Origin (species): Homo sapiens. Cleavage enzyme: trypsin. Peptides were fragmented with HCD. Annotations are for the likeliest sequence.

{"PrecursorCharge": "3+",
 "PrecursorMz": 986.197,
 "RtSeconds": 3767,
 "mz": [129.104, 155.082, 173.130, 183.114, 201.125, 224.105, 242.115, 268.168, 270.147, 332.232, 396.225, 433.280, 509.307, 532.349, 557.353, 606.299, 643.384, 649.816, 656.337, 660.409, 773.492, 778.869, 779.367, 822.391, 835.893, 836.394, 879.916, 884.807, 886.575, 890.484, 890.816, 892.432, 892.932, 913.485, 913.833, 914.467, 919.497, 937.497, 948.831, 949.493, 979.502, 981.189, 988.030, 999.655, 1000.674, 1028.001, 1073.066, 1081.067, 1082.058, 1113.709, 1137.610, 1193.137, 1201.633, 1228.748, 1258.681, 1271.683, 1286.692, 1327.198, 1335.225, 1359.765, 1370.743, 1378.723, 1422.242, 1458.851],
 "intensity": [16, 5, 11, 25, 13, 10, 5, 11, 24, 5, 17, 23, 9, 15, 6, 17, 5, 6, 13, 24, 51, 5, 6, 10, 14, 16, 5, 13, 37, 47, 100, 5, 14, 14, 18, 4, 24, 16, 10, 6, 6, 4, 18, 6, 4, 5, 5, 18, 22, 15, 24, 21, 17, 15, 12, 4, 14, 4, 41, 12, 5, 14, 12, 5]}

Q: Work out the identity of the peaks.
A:
332.232  y3 +GKK
433.280  y4 +T
532.349  y5 +V
660.409  y6 +Q
773.492  y7 +I
886.575  y8 +L
999.655  y9 +L
1113.709  y10 +N
557.353  y10++
1228.748  y11 +D
1359.765  y12 +M
1458.851  y13 +V
937.497  y16++ +HYD
988.030  y17++ +T
1081.067  y18++ +W
1137.610  y19++ +L
1201.633  y20++ +Q
1286.692  y22++ +GL
1335.225  y23++ +P
890.484  y23+++
1378.723  y24++ +S
919.497  y24+++
1422.242  y25++ +S
201.125  b2 +IS
129.104  y1-H2O
643.384  y6-NH3
979.502  y17-NH3++
1193.137  y20-NH3++
183.114  b2-H2O
270.147  b3-H2O
173.130  a2
155.082  int PG
224.105  int SPG-H2O
242.115  int SPG
268.168  int PGL
396.225  int PGLQ
890.816  y23+++ M+1

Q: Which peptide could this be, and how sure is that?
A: {"ISSPGLQLWTHYDVMDNLLIQVTGKK": "confident, 99%"}